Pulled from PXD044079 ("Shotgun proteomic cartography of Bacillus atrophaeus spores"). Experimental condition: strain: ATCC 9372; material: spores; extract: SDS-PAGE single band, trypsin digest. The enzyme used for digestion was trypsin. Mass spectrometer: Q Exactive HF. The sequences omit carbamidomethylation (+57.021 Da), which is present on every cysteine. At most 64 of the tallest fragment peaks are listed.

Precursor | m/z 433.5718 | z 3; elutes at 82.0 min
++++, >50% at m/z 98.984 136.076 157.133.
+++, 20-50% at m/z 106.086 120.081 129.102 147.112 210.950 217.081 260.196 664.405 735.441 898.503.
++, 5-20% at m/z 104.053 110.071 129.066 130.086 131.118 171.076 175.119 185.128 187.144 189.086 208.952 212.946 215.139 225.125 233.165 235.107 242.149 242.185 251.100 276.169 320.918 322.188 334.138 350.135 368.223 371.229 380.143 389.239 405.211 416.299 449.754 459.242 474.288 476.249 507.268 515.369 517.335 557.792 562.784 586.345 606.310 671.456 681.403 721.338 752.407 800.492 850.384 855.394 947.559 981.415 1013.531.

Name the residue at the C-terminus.
Lysine, i.e. K.

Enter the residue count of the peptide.
11 residues in total.

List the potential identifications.
#1 ALTDYAFKELK (confident, 99%)

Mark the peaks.
a2 157.133
immonium Y 136.076
immonium F 120.081
y1-18 129.102
y6 735.441
y5 664.405
int. TD 217.081
y7 898.503
y1 147.112
y2 260.196
b2 185.128
int. TD-28 189.086
y9^2 557.792
y7^2 449.754
int. TDY 380.143
y1-17 130.086
y3 389.239
y4 517.335
int. LT-28 187.144
int. YA 235.107
y8^2 507.268
int. AFKE 476.249
int. LT 215.139
y3-18 371.229
y2-18 242.185
y6^2 368.223
int. FK 276.169
y8 1013.531
int. DYA 350.135
int. FKE 405.211

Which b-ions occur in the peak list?
b2.

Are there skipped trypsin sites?
1 (after K8).